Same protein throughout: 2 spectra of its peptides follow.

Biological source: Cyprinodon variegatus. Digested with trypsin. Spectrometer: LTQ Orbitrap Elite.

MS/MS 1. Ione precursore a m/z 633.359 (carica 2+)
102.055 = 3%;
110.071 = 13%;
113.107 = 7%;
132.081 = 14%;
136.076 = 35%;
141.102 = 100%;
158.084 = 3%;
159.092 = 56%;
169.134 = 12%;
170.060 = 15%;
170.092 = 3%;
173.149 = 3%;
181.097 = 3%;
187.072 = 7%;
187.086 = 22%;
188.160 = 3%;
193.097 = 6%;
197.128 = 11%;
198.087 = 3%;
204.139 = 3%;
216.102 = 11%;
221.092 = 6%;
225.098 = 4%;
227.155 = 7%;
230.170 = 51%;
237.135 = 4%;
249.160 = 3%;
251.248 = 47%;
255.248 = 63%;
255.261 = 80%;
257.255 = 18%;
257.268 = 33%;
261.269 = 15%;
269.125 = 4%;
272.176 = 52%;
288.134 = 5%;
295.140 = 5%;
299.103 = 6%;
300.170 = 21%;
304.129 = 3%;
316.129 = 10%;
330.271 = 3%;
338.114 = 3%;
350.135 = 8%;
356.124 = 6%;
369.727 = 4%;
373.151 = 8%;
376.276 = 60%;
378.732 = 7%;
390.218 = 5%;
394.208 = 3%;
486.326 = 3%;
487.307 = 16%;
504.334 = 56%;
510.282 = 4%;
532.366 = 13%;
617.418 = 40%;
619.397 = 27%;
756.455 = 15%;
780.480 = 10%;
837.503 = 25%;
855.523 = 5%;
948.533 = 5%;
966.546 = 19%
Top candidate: LWEGYLQK[+229.1629]
Match confidence: 98%
Identified fragments:
102.055  imm E
136.076  imm Y
159.092  imm W
230.170  cleaved tag
272.176  a(2)
300.170  b(2)
350.135  internal EGY
373.151  internal WEG
376.276  y(1)
486.326  y(2)-H2O
487.307  y(2)-NH3
504.334  y(2)
617.418  y(3)
780.480  y(4)
837.503  y(5)
948.533  y(6)-H2O
966.546  y(6)

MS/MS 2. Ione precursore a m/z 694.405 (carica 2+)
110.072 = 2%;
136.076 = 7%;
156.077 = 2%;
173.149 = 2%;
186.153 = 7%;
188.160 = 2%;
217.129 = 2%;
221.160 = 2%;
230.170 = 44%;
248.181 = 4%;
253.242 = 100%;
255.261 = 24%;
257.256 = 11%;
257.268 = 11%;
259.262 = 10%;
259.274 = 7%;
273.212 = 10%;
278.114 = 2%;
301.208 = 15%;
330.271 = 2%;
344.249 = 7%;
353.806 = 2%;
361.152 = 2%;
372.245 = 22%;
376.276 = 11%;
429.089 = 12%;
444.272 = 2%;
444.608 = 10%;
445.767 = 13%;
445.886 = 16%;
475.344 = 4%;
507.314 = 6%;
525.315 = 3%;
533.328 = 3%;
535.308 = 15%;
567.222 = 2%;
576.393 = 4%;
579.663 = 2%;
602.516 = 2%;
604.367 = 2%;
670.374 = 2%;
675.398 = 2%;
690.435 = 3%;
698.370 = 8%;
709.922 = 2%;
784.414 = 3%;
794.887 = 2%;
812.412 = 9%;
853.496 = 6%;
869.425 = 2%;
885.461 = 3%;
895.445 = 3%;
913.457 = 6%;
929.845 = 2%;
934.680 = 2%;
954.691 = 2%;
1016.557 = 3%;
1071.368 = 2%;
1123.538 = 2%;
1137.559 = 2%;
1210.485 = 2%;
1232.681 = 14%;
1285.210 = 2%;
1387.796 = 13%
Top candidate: [+229.1629]-AAYYNTVK[+229.1629]
Match confidence: 99%
Identified fragments:
136.076  imm Y
230.170  cleaved tag
273.212  a(1)
301.208  b(1)
344.249  a(2)
372.245  b(2)
376.276  y(1)
475.344  y(2)
507.314  a(3)
535.308  b(3)
576.393  y(3)
670.374  a(4)
690.435  y(4)
698.370  b(4)
784.414  a(5)
812.412  b(5)
853.496  y(5)
885.461  a(6)
895.445  b(6)-H2O
913.457  b(6)
1016.557  y(6)
1387.796  p

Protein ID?
Glutathione S-transferase rho (A0A3Q2E7J5).

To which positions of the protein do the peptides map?
LWEGYLQK (191-198), AAYYNTVK (236-243).

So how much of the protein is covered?
That is 16 of 268 residues, so 6%.